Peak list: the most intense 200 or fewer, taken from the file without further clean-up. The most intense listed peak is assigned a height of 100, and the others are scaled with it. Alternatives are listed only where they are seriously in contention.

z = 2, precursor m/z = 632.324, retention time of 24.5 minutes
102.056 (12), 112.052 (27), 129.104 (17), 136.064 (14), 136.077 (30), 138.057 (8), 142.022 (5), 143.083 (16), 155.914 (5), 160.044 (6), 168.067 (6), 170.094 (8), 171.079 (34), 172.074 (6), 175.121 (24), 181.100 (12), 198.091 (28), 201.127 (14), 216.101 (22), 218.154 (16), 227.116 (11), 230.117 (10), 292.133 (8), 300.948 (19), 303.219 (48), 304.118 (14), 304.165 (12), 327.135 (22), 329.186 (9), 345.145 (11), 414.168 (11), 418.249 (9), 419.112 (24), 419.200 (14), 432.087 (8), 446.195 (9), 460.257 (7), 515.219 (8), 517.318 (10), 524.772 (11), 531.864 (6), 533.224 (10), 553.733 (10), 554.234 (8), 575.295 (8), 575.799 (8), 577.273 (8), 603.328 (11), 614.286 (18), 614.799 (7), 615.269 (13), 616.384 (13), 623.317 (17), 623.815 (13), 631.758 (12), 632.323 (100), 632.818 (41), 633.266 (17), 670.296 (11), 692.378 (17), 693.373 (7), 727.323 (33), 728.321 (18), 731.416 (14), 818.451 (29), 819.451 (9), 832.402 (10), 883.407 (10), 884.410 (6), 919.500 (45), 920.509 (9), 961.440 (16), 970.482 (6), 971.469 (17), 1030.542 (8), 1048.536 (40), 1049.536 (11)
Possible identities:
* (cam)-GTETSDVVDKR (prob. 90%)
Modifications: carbamidomethylation on the N-terminus; Chemical formula: C50H86N16O22; Monoisotopic mass: 1262.6103 Da; Matched intensity: 51%; Cleavages seen: 10 of 10; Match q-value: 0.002; From protein: Guanylate kinase (gmk, A0A1D2LYA5); Measured neutral mass: 1262.633 Da; Order not shown by the fragments: none
Matched peaks: y1 = 175.121 | y2 = 303.219 | y3 = 418.249 | y4 = 517.318 | y5 = 616.384 | y6 = 731.416 | y7 = 818.451 | y8 = 919.500 | y8^2 = 460.257 | y9 = 1048.536 | y9^2 = 524.772 | y10^2 = 575.295 | b2 = 216.101 | b3 = 345.145 | b4 = 446.195 | b5 = 533.224 | b9 = 961.440 | y9-H2O = 1030.542 | b2-H2O = 198.091 | b3-H2O = 327.135 | b5-H2O = 515.219 | precursor-H2O^2 = 623.317 | precursor^2 = 632.323 | internal-TSD = 304.118 | imm. E = 102.056 | y10^2 13C = 575.799 | precursor-H2O^2 13C = 623.815 | precursor^2 13C = 632.818 | y7 13C = 819.451 | y8 13C = 920.509 | y9 13C = 1049.536

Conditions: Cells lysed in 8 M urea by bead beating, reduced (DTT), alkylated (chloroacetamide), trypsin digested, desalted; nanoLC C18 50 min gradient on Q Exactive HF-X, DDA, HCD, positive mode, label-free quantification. Recorded for this sample: material: bacterial cells; medium: meat simulation medium; time: exponential growth phase. Cleaved with trypsin. MS2 spectra: HCD, acquired on Q Exactive HF-X.